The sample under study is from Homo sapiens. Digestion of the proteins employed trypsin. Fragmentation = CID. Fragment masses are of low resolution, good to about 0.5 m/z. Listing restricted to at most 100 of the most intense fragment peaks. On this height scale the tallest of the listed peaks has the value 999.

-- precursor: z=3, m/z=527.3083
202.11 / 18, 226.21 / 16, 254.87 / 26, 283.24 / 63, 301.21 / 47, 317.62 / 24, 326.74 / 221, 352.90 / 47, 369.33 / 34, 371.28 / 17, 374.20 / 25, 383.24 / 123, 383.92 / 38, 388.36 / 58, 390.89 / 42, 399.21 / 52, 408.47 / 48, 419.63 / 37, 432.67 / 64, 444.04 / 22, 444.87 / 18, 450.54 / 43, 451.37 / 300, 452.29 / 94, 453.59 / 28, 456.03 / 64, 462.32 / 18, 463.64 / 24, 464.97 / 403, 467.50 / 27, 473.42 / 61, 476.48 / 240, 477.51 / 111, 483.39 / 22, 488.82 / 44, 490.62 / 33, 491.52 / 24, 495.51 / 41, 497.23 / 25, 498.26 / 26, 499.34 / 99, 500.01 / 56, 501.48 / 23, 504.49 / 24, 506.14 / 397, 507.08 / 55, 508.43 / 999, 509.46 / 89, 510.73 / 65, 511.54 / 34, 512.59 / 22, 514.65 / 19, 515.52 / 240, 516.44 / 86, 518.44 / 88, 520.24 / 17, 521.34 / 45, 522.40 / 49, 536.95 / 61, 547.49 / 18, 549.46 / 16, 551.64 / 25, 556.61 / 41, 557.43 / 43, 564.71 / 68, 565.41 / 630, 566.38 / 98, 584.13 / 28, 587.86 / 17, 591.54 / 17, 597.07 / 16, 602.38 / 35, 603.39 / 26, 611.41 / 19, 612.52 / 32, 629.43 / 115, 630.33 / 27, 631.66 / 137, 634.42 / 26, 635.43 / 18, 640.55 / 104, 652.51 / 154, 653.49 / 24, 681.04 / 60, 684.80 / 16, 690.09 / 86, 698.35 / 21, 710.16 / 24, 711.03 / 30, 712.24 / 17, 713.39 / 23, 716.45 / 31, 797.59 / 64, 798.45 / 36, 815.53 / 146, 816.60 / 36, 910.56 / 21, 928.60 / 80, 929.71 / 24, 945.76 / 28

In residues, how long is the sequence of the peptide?
The peptide has 13 residues.

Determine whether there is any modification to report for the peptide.
Yes, it is modified: a TMTpro tag on K13.

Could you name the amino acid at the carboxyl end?
Lysine, K.

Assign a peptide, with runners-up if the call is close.
NSVSQISVLSGGK[TMTpro]
Match confidence: high, 99%

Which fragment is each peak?
ion	m/z
y1+	451.37
y2+	508.43
y3+	565.41
y4+	652.51
y4++	326.74
y5++	383.24
y7++	476.48
y10++	640.55
y11++	690.09
b3+	301.21
b4+	388.36
b6+	629.43
b7+	716.45
b8+	815.53
b9+	928.60
b9++	464.97
y10-H2O++	631.66
b5-NH3+ or b10-H2O++	499.34
y1+ M+1	452.29
y2+ M+1	509.46
y3+ M+1	566.38
b6+ M+1	630.33
y4+ M+1	653.49
b8+ M+1	816.60
b9+ M+1	929.71

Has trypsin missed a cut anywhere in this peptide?
No.

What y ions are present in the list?
y1, y2, y3, y4, y5, y7, y10 and y11.

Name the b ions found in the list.
b3, b4, b6, b7, b8 and b9.

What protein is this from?
Actin-related protein 2/3 complex subunit 1B (ARPC1B, O15143), residues 327 to 339.